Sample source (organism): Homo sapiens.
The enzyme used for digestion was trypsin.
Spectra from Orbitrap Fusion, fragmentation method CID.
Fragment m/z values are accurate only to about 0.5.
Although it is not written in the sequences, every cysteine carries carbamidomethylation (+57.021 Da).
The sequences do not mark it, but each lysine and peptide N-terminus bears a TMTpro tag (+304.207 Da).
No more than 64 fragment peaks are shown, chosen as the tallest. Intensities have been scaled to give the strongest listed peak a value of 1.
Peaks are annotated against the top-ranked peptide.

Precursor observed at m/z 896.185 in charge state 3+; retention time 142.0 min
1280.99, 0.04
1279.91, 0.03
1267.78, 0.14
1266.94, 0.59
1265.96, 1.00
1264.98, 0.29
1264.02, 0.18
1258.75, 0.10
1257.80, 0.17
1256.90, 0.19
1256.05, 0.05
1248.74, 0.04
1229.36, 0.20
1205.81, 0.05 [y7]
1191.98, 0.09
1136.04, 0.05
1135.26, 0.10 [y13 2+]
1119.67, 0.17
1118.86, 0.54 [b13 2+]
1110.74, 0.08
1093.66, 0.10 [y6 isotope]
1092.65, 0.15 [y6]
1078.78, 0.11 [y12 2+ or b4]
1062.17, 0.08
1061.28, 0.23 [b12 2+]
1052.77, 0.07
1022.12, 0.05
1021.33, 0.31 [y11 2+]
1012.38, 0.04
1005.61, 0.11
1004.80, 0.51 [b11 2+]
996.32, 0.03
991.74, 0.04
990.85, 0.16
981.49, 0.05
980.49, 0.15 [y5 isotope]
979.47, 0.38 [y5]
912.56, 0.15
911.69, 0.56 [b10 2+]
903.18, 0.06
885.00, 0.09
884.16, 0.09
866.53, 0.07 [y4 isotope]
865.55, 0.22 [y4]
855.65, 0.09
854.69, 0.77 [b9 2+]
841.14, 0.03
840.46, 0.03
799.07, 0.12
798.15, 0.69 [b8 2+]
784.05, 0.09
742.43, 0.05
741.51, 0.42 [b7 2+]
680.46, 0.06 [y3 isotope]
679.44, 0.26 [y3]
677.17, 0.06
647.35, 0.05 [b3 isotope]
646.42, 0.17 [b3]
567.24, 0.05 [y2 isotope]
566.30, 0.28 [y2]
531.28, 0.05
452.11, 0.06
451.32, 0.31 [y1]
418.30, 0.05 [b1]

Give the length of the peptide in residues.
It contains 14 residues.

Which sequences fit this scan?
ILDKCNEIINWLDK
Est. probability: 0.99

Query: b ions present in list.
b1, b3, b7, b8, b9, b10, b11, b12 and b13.

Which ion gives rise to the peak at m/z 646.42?
The peak at m/z 646.42 is b3: the first 3 residues (ILD), charge 1+.

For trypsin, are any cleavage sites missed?
1, after K4.

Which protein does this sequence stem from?
Heat shock cognate 71 kDa protein (HSPA8, P11142), residues 570 to 583.